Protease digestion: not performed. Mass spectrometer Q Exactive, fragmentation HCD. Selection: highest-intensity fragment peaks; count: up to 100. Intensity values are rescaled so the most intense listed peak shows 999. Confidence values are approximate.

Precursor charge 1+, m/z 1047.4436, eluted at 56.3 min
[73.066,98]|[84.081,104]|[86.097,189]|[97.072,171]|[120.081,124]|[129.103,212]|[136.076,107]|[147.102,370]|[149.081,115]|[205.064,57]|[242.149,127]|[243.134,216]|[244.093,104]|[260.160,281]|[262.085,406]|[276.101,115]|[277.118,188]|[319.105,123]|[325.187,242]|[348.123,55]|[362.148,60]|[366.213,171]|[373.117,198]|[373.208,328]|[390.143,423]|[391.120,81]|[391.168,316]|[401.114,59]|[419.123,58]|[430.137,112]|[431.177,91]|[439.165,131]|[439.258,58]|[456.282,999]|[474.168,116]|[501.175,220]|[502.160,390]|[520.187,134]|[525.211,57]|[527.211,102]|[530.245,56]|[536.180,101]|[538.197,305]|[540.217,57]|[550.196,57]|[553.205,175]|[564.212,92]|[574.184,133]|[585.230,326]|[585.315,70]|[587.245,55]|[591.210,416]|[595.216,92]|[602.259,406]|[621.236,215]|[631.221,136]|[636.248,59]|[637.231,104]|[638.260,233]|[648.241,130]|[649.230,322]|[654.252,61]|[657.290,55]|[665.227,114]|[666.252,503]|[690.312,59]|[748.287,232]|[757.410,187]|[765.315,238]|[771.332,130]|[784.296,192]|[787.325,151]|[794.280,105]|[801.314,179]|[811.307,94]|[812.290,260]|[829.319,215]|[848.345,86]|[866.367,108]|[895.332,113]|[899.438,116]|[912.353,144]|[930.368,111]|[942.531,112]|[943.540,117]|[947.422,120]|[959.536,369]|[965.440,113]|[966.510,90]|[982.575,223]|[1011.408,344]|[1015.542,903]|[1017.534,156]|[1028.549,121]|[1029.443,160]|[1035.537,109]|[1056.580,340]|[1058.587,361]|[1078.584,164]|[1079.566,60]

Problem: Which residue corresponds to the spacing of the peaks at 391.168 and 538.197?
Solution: Taking the difference yields 147.029, in agreement with methionine (M) with oxidation, residue mass 147.035.

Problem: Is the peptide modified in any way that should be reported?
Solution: Yes, specifically oxidation on M4.

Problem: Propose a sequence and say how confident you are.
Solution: FENM(ox)GAYTV
Probability correct: 99%

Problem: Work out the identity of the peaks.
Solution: F immonium (120.081); Y immonium (136.076); b2 (277.118); b3 (391.168); b4-H2O (520.187); b4 (538.197); b5 (595.216); b6-CH4SO (602.259); a6 (638.260); b6-H2O (648.241); b6-NH3 (649.230); y6 (657.290); b6 (666.252); b7-CH4SO (765.315); y7 (771.332); b7-H2O (811.307); b7-NH3 (812.290); b7 (829.319); b8-CH4SO (866.367); b8-H2O (912.353); b8 (930.368); prec-H2O (1029.443)

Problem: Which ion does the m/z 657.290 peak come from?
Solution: The signal at m/z 657.290 corresponds to y6, namely the last 6 residues (MGAYTV), charge 1+.

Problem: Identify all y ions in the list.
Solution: y6 and y7.

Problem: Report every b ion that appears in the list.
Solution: b2, b3, b4, b5, b6, b7 and b8.

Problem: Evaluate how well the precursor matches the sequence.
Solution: The error is -1.5 ppm, given a calculated m/z of 1047.4452.